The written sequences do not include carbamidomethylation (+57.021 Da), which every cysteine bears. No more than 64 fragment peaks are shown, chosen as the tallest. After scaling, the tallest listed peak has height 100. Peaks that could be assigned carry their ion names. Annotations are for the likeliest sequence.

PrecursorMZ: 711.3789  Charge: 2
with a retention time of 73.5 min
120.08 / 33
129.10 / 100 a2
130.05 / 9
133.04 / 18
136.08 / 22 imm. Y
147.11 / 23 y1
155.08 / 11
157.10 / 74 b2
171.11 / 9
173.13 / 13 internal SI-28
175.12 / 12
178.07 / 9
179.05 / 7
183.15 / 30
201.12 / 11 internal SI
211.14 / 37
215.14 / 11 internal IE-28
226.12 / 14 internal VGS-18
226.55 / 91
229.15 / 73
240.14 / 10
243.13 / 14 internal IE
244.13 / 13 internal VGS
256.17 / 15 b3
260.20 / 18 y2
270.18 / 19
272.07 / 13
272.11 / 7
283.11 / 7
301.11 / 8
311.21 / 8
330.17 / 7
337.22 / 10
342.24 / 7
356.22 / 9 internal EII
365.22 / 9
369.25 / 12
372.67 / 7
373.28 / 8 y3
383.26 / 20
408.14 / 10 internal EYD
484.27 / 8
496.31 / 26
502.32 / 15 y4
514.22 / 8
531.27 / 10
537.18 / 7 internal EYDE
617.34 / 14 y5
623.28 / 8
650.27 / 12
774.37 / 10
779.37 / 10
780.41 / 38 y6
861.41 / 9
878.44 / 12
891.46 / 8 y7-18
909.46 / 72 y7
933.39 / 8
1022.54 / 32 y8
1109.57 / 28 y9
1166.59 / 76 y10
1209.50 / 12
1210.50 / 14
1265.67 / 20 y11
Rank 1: GVVGSIEYDEIIK, almost certain
Mods: none | Chemical formula: C64H104N14O22 | Calculated monoisotopic mass: 1420.7450 Da | Precursor mass error: -1.2 ppm | Backbone bonds with an ion: 11 of 12 | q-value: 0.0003 | From protein: pullulanase (pulA, A0ABX5QSC7) | Position in protein: 630-642 | Species: Fervidobacterium changbaicum | Order not shown by the fragments: G1-V2

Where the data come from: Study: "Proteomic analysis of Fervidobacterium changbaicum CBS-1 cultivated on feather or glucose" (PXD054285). Origin (species): Fervidobacterium changbaicum. Digestion: trypsin. Mass spectrometer: Orbitrap Exploris 480.